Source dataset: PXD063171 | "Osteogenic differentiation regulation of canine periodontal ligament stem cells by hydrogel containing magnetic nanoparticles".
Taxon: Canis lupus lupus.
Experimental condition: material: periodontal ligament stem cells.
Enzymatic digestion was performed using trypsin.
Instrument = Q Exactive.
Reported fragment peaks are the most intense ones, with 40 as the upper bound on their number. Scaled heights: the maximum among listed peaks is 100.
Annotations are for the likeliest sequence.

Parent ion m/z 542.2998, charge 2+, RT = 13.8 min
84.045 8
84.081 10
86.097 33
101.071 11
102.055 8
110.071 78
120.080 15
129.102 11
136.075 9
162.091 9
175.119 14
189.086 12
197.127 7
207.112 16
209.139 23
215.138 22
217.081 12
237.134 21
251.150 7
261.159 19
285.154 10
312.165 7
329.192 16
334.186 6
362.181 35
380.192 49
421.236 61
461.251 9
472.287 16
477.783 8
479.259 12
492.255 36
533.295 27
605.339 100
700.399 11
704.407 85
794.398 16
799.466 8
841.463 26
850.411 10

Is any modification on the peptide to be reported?
None.

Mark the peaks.
y5 at 605.339; y6 at 704.407; immonium H at 110.071; y7^2+ at 421.236; b3 at 380.192; y4 at 492.255; b3-H2O at 362.181; immonium L/I at 86.097; p-H2O^2+ at 533.295; y7 at 841.463; int(HV-CO) at 209.139; a2 at 215.138; int(HV) at 237.134; y3 at 329.192; y1 at 175.119; b4 at 479.259; immonium Y at 136.075; b4-H2O at 461.251; a1 at 102.055; immonium E-H2O at 84.045; y8^2+ at 477.783; y3-NH3 at 312.165; int(LH) at 251.150

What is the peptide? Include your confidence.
{"ELHVLYGPR": 0.99}

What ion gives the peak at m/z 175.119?
The peak at m/z 175.119 is assigned to y1, which represents the last residue (R), charge 1+.

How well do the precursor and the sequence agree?
We calculate m/z 542.3009, so the error is -2.1 ppm.

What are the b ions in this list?
b3 and b4.

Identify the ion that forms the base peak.
The peak at m/z 605.339 belongs to y5, i.e. the last 5 residues (LYGPR), charge 1+.